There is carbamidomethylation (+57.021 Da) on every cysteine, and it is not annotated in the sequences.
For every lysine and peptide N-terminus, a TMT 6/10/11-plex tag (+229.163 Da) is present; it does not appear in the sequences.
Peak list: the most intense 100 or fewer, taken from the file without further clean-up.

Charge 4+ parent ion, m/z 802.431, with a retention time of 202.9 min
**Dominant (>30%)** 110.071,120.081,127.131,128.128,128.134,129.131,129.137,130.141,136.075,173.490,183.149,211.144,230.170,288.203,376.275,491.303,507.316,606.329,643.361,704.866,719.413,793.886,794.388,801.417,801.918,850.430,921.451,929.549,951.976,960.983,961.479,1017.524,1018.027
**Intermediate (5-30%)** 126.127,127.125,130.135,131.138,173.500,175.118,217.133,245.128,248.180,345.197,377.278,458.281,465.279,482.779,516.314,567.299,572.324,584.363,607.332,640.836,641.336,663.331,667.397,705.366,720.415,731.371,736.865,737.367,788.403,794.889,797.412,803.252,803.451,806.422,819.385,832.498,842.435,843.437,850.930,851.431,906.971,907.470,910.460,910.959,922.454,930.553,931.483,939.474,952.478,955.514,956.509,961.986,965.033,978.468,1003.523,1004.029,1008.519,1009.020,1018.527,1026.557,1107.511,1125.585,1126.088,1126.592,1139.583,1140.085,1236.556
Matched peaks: 376.275 (y1), 491.303 (y2), 606.329 (y3), 719.413 (y4), 832.498 (y5), 929.549 (y6), 465.279 (y6(2+)), 345.197 (b1), 458.281 (b2), 572.324 (b3), 643.361 (b4), 806.422 (b5), 921.451 (b6), 978.468 (b7), 1107.511 (b8), 1236.556 (b9), 910.460 (b12(2+)), 960.983 (b13(2+)), 1017.524 (b14(2+)), 1139.583 (b16(2+)), 951.976 (b13-H2O(2+)), 1008.519 (b14-H2O(2+)), 183.149 (internal LP-CO), 211.144 (internal LP), 217.133 (internal PF-CO), 245.128 (internal PF), 584.363 (internal EPK), 120.081 (imm F), 136.075 (imm Y), 230.170 (whole tag), 126.127 (reporter ion), 127.125 (reporter ion), 127.131 (reporter ion), 128.128 (reporter ion), 128.134 (reporter ion), 129.131 (reporter ion), 129.137 (reporter ion), 130.135 (reporter ion), 130.141 (reporter ion), 131.138 (reporter ion), 377.278 (y1+i), 607.332 (y3+i), 720.415 (y4+i), 910.959 (b12(2+)+i), 922.454 (b6+i), 930.553 (y6+i), 952.478 (b13-H2O(2+)+i), 961.479 (b13(2+)+i), 961.986 (b13(2+)+2i), 1009.020 (b14-H2O(2+)+i), 1018.027 (b14(2+)+i), 1018.527 (b14(2+)+2i), 1140.085 (b16(2+)+i)
Hits:
  DINAYN[Deamidated]GEEPKETLPFPIIDDK [99%]
Modifications: deamidation on N6 | Chemical formula: C137[13C]12H231N28[15N]3O46 | Calculated monoisotopic mass: 3205.7003 Da | Intensity explained: 60%

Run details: This sample is of Sus scrofa domesticus origin. Recorded for this sample: strain: Large White; material: myocardial tissue. Digestion protease: trypsin. Recorded with HCD fragmentation (instrument: Orbitrap Fusion).